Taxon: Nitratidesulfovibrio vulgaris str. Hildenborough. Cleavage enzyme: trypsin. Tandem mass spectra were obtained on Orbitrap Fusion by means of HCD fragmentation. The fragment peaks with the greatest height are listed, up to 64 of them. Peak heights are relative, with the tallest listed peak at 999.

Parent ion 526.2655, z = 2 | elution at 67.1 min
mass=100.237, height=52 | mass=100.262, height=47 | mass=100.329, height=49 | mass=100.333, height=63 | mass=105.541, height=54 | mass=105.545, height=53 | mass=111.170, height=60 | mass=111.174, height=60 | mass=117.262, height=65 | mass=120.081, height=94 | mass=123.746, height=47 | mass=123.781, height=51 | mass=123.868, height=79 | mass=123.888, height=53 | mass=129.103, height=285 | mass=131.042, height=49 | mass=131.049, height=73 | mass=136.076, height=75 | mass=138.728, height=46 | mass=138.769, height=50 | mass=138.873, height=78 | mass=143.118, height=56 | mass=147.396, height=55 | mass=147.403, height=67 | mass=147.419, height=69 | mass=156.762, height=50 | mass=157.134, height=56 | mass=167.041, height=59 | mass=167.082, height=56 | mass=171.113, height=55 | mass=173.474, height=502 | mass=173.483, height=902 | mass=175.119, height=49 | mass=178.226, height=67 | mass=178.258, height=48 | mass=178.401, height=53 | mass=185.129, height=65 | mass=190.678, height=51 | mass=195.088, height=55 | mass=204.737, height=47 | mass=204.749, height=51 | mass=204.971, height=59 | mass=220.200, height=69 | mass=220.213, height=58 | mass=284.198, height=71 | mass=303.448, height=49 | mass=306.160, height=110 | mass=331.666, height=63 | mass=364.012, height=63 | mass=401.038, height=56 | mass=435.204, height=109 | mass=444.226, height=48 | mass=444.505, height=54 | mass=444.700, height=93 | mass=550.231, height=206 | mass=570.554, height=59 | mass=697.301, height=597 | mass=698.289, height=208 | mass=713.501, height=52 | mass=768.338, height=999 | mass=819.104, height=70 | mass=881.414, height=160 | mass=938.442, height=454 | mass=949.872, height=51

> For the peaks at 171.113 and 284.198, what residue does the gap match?
Peak-to-peak difference 113.085; matches leucine or isoleucine (L/I), residue mass 113.084.

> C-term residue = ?
Arginine, R.

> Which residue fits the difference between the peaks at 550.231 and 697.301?
Observed 147.070, residue mass 147.068, matched to phenylalanine (F).

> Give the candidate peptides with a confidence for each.
LGLAFDEMR, 99%

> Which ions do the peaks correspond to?
120.081 [immonium F], 143.118 [a2], 171.113 [b2], 175.119 [y1], 284.198 [b3], 306.160 [y2], 435.204 [y3], 550.231 [y4], 697.301 [y5], 768.338 [y6], 881.414 [y7], 938.442 [y8]

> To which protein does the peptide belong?
HD domain protein (DVU_2515, Q728T7), residues 241 to 249.